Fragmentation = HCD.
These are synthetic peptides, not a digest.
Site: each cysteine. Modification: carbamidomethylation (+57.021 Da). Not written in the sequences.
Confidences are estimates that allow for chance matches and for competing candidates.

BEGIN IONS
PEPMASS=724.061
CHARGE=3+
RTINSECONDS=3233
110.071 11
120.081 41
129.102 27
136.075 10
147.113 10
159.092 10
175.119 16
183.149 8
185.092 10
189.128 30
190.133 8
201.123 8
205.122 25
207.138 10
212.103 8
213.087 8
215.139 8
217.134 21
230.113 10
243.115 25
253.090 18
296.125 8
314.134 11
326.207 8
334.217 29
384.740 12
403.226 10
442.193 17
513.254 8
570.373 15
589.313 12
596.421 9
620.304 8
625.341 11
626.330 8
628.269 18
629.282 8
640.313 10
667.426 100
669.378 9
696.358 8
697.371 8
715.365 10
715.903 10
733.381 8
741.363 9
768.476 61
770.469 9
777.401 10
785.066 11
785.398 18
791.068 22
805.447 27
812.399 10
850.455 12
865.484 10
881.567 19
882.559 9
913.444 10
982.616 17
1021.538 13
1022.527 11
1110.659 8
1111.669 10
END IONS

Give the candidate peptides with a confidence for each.
DPTQWIATFGATITPPAVKR
Confidence in the match: 0.99

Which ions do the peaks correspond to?
immonium F 120.081 | immonium W 159.092 | y1 175.119 | a2 185.092 | int. TQ-H2O 212.103 | b2 213.087 | int. TI 215.139 | int. TQ 230.113 | b3-H2O 296.125 | b3 314.134 | y6(2+) 334.217 | y7(2+) 384.740 | b4 442.193 | y5 570.373 | int. PTQWI 626.330 | b5 628.269 | y6 667.426 | int. PTQWIA 697.371 | b6 741.363 | y7 768.476 | b7 812.399 | y8 881.567 | b8 913.444 | y9 982.616 | y11 1110.659 | y11 13C 1111.669

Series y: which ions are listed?
y1, y5, y6, y7, y8, y9 and y11.

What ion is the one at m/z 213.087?
That's b2 at m/z 213.087, in other words the first 2 residues (DP), charge 1+.